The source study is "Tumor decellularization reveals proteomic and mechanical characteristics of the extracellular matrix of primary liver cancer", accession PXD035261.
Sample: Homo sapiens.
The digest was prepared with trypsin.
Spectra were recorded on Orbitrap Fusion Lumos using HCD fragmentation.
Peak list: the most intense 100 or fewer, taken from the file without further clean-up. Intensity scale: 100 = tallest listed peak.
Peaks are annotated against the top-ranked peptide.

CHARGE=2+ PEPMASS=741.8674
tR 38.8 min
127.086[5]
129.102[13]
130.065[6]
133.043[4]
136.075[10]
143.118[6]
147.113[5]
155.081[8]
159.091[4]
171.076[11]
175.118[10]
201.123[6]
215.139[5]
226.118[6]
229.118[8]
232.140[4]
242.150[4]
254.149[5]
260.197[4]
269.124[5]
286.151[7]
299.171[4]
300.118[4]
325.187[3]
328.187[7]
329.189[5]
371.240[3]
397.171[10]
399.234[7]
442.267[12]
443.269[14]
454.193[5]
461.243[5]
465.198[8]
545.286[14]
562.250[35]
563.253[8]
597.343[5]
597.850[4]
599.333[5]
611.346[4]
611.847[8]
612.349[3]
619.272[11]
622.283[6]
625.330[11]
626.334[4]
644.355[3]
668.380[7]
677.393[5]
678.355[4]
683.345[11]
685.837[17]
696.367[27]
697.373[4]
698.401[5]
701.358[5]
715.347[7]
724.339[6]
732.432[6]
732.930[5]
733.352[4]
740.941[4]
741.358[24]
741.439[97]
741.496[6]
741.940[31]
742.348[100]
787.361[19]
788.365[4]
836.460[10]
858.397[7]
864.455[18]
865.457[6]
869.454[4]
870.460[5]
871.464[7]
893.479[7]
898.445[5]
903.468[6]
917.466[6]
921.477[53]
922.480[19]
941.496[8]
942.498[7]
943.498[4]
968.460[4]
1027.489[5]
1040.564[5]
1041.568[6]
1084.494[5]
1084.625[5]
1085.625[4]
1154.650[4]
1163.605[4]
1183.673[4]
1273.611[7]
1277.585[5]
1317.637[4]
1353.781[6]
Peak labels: 465.198 [y4] | 562.250 [y5] | 619.272 [y6] | 787.361 [y8] | 858.397 [y9] | 1084.494 [y11] | 286.151 [b2] | 399.234 [b3] | 625.330 [b5] | 696.367 [b6] | 864.455 [b8] | 921.477 [b9] | 461.243 [b9^2+] | 1317.637 [b13] | 269.124 [b2-17] | 678.355 [b6-18] | 903.468 [b9-18] | 371.240 [a3] | 836.460 [a8] | 893.479 [a9] | 733.352 [p-17^2+] | 226.118 [PAG internal] | 300.118 [PSD internal] | 397.171 [PPSD internal] | 563.253 [y5 isotope] | 626.334 [b5 isotope] | 697.373 [b6 isotope] | 788.365 [y8 isotope] | 865.457 [b8 isotope] | 922.480 [b9 isotope]
First choice: ERIPEAPAGPPSDF
Confidence: 99%
Also possible: -
Chemical formula: C66H99N17O22; Calculated mass: 1481.7151 Da; Mass error: +3.5 ppm; Explained intensity: 33%; Bond coverage: 8 of 13; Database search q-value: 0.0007; From protein: Talin-1 (TLN1, Q9Y490); Organism: Homo sapiens; Precursor neutral mass: 1481.720 Da; Order not shown by the fragments: E1-R2, P4-E5, P7-A8, P11-D13